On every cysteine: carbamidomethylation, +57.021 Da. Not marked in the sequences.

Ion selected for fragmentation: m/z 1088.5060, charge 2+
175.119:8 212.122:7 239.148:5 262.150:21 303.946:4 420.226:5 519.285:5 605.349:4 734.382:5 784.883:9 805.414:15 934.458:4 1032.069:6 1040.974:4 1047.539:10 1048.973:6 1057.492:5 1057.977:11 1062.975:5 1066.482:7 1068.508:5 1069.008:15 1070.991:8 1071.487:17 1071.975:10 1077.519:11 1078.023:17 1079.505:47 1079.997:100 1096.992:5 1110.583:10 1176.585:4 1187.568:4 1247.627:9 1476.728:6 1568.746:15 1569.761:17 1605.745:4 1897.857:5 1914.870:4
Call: QKYEETQAELEASQKESR, carrying a sodium ion in place of a proton (+21.982 Da) at an undetermined site
How sure: probable, 90%
Could also be: none
From protein: Myosin-4 (Myh4, Q5SX39)
Location: 1462-1479
Species: Mus musculus
Fragment assignments:
* 175.119 = y(1)+
* 239.148 = b(2)-H2O+
* 262.150 = y(2)+
* 420.226 = b(3)+
* 519.285 = y(4)+
* 734.382 = y(6)+
* 805.414 = y(7)+
* 934.458 = y(8)+
* 1047.539 = y(9)+
* 1079.505 = p-H2O++
* 1079.997 = p-NH3++
* 1176.585 = y(10)+
* 1247.627 = y(11)+
* 1476.728 = y(13)+
* 1897.857 = b(16)-NH3+
* 1914.870 = b(16)+

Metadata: Sample species: Mus musculus. The proteins underwent trypsin digestion. These are HCD spectra acquired on Q Exactive HF.